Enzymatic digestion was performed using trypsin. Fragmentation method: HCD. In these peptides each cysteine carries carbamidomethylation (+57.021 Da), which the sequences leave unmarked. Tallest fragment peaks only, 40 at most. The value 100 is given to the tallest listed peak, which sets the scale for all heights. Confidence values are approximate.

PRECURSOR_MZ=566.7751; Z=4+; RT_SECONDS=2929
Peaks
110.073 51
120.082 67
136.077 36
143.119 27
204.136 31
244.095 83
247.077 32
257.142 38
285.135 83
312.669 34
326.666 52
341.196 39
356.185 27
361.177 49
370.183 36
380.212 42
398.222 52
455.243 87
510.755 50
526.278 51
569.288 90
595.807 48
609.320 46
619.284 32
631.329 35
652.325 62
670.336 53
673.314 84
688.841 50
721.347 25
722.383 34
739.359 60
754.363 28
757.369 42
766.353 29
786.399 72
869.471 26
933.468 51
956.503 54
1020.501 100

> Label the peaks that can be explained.
imm H at 110.073, imm F at 120.082, y2 at 204.136, DAG internal at 244.095, MD internal at 247.077, a2 at 257.142, b2 at 285.135, b6-H2O++ at 326.666, y3 at 341.196, b7-H2O++ at 370.183, b3-H2O at 380.212, b3 at 398.222, b4 at 455.243, y9++ at 510.755, y5 at 526.278, b5 at 569.288, y11++ at 595.807, y12++ at 631.329, b6-H2O at 652.325, b6 at 670.336, y6 at 673.314, y13++ at 688.841, b7-H2O at 739.359, y14++ at 754.363, b7 at 757.369, y7 at 786.399, y8-CH4SO at 869.471, y8 at 933.468, y9-CH4SO at 956.503, y9 at 1020.501

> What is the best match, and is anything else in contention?
HFIGNTSMDAGLSFIM[+15.9949]ANHGK, probability 99%